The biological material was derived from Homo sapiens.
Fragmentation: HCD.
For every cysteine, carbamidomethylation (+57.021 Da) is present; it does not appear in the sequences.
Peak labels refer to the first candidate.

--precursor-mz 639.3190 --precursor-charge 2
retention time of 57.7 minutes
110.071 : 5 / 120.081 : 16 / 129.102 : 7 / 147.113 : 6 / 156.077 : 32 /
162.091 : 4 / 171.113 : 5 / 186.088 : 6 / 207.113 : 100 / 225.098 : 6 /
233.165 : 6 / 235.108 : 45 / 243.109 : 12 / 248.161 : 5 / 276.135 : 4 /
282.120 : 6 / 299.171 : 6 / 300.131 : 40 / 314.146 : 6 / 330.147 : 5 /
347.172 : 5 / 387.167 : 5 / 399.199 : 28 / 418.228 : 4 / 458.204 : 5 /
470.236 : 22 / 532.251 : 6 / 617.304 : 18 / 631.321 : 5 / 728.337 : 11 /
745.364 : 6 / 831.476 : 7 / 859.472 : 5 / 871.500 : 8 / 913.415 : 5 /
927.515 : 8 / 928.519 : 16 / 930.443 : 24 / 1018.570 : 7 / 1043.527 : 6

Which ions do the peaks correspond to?
- y1 +H, 156.077
- y2 +S, 243.109
- y3 +G, 300.131
- y4 +V, 399.199
- y5 +A, 470.236
- y6 +F, 617.304
- y7 +Q, 745.364
- y9 +GQ, 930.443
- y10 +I, 1043.527
- b2 +SF, 235.108
- y2-H2O, 225.098
- y3-H2O, 282.120
- y7-NH3, 728.337
- y9-NH3, 913.415
- a2, 207.113
- int IG, 171.113
- int GQ, 186.088
- int QF, 276.135
- int IGQ, 299.171
- int GQQ, 314.146
- int QFA, 347.172
- imm. H, 110.071
- imm. F, 120.081

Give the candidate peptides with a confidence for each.
SFIGQQFAVGSH (confidence 99%)